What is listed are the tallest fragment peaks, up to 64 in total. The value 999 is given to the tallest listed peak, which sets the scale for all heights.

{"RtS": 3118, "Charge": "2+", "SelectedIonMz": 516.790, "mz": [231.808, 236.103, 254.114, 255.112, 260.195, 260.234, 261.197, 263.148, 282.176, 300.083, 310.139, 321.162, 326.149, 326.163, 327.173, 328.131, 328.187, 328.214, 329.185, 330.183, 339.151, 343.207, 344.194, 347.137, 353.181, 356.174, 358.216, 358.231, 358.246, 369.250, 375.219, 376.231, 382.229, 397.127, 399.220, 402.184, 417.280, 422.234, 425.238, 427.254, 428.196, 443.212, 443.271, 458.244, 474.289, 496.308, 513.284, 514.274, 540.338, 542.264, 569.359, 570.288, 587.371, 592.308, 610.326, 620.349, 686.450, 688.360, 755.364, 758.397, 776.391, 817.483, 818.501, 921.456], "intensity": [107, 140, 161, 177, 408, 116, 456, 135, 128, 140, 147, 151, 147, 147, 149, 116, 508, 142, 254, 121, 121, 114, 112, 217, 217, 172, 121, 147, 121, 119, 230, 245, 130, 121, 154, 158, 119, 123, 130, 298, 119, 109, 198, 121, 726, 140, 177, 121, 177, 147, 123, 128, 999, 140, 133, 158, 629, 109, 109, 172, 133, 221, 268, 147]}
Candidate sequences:
#1 TNMVIVDIK - very low, 35%
#2 TNMVIVDLK - very low, 30%
#3 TNMVLVDIK - very low, 30%
I/L variants: identical fragment masses.
Peak labels, assuming the first: 260.195: y2 | 328.187: internal IVD | 347.137: b3 | 375.219: y3 | 427.254: internal VIVD | 428.196: b4-H2O | 458.244: internal NMVI | 474.289: y4 | 542.264: b5-NH3 | 569.359: y5-H2O | 587.371: y5 | 686.450: y6 | 755.364: b7-H2O | 817.483: y7

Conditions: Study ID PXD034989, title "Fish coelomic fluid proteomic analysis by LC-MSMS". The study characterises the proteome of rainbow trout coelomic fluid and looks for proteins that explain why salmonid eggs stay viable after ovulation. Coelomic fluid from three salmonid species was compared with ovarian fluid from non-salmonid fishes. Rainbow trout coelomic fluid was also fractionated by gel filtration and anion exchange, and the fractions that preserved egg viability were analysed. The peptides come from proteins digested with trypsin. The spectra were recorded on timsTOF Pro.